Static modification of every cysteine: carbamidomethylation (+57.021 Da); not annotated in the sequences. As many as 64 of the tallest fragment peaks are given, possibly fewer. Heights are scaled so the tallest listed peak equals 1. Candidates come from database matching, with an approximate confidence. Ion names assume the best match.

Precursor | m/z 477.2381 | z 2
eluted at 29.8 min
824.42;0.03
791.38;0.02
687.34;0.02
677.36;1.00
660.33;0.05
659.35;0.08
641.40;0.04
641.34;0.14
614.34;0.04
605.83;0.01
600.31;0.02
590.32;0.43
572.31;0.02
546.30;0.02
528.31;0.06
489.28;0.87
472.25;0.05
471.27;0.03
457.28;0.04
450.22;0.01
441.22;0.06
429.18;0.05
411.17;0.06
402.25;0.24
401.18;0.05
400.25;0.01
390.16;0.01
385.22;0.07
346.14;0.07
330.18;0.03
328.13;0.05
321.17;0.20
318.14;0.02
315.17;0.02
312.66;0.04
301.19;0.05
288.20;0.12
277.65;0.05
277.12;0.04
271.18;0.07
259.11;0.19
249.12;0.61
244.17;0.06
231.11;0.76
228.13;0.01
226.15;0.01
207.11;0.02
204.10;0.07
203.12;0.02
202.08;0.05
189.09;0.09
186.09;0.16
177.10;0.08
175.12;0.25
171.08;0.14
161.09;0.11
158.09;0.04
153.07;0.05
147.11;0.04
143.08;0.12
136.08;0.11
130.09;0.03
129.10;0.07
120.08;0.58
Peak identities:
m/z 175.12: y1
m/z 288.20: y2
m/z 402.25: y3
m/z 489.28: y4
m/z 590.32: y5
m/z 677.36: y6
m/z 824.42: y7
m/z 277.12: b2
m/z 158.09: y1-NH3
m/z 271.18: y2-NH3
m/z 385.22: y3-NH3
m/z 471.27: y4-H2O
m/z 472.25: y4-NH3
m/z 572.31: y5-H2O
m/z 659.35: y6-H2O
m/z 660.33: y6-NH3
m/z 330.18: y6-H2O++
m/z 259.11: b2-H2O
m/z 346.14: b3-H2O
m/z 249.12: a2
m/z 161.09: internal-ST-CO
m/z 171.08: internal-ST-H2O
m/z 189.09: internal-ST
m/z 202.08: internal-SN
m/z 228.13: internal-NL
m/z 315.17: internal-SNL
m/z 390.16: internal-STSN
m/z 120.08: imm. F
Candidate: EFSTSNLR
Confidence: high
Alternatives: -
Chemical formula: C40H64N12O15; Theoretical neutral mass: 952.4614 Da; Precursor error: +0.2 ppm; Backbone bonds with an ion: 7 of 7; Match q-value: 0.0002; Organism: Saccharomyces cerevisiae

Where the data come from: Material from Saccharomyces cerevisiae was analysed. Immunopurified OST complexes (Ost4-1D4 tag) digested by FASP with trypsin; for site occupancy, peptides deglycosylated with EndoH; C18 ZipTip desalting; nanoLC C18 on Q Exactive, HCD data-dependent MS/MS (400–2000 m/z for occupancy, 800–2000 m/z for glycoprofiling). Sample conditions: strain: BY4742 derivative; material: purified oligosaccharyltransferase complex; genotype: OST3 complex only (ost6 deletion, OST3 overexpression, OST4-1D4 tag); extract: tryptic peptides, EndoH deglycosylated. Digestion was done with trypsin. Run on Q Exactive, fragmented with HCD.